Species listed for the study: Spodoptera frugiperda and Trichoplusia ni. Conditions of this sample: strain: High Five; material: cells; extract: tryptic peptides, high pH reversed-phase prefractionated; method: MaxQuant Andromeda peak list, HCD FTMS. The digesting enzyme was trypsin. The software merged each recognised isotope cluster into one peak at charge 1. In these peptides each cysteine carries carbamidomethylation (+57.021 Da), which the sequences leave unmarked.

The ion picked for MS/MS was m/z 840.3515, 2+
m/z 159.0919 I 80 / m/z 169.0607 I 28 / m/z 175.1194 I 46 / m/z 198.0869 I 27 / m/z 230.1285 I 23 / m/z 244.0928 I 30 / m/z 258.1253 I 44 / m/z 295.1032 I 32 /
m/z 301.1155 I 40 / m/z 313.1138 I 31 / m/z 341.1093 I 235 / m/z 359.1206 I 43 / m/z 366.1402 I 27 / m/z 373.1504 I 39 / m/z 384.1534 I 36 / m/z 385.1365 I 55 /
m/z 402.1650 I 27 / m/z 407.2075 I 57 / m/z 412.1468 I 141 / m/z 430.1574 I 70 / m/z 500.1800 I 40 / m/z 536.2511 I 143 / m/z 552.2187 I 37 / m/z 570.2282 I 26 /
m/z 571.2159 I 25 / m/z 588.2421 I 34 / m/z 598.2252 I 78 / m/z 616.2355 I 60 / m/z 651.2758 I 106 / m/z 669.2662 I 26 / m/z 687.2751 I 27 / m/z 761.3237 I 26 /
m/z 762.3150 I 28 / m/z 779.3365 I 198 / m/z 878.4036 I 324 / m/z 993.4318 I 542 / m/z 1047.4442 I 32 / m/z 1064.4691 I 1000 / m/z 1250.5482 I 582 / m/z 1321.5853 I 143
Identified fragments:
mz,ion
159.0919,imm(W)
169.0607,b2-H2O+
175.1194,y1+
230.1285,internal-AW-CO
244.0928,b3+
258.1253,internal-AW
301.1155,internal-GGDA
341.1093,b4-H2O+
359.1206,b4+
373.1504,internal-DAW
402.1650,a5+
407.2075,y3+
412.1468,b5-H2O+
430.1574,b5+
536.2511,y4+
588.2421,a6+
598.2252,b6-H2O+
616.2355,b6+
651.2758,y5+
669.2662,b7-H2O+
687.2751,b7+
761.3237,y6-H2O+
762.3150,y6-NH3+
779.3365,y6+
878.4036,y7+
993.4318,y8+
1047.4442,y9-NH3+
1064.4691,y9+
1250.5482,y10+
1321.5853,y11+
Proposed sequence: EGGDAWADVQDEMTR
Confidence: secure
Alternative assignments: none close
PTMs: none | Monoisotopic mass: 1678.6893 Da | Backbone bonds with an ion: 11 of 14 | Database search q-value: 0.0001 | Protein match: non-specific serine/threonine protein kinase (LOC113498486, A0A7E5W1Y6) | Residues: 299-313 | Observed mass: 1678.688 Da | Residues whose order the peaks leave open: E1-G3, M13-T14